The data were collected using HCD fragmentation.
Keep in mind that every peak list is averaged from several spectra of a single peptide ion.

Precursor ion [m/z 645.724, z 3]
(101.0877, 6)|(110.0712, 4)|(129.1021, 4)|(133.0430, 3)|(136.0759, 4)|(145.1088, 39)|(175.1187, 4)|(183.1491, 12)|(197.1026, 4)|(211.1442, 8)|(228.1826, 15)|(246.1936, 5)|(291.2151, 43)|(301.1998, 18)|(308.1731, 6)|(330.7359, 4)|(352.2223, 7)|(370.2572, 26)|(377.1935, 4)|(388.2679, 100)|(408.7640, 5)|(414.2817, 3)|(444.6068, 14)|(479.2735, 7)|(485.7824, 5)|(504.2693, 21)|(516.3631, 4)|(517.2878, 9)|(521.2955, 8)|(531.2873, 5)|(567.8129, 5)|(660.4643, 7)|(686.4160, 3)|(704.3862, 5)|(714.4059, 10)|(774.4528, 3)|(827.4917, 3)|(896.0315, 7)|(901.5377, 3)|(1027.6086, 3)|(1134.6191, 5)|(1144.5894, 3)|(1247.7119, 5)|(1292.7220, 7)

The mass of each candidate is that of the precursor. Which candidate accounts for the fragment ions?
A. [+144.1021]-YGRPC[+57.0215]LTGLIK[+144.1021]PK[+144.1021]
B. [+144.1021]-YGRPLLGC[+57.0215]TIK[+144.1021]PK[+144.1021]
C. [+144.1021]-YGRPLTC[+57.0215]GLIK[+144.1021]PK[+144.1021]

Option B.

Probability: 99%
Peaks accounted for: 133.04 -> imm(C(cam)); 136.08 -> imm(Y); 145.11 -> intact tag; 183.15 -> internal-PL-CO; 211.14 -> internal-PL; 291.22 -> y(1); 308.17 -> b(1); 330.74 -> y(3) 2+; 370.26 -> y(2)-H2O; 388.27 -> y(2); 504.27 -> b(3)-NH3; 521.30 -> b(3); 531.29 -> b(8) 2+; 660.46 -> y(3); 714.41 -> b(5)-NH3; 774.45 -> b(11) 2+; 827.49 -> b(6)-NH3; 901.54 -> b(7)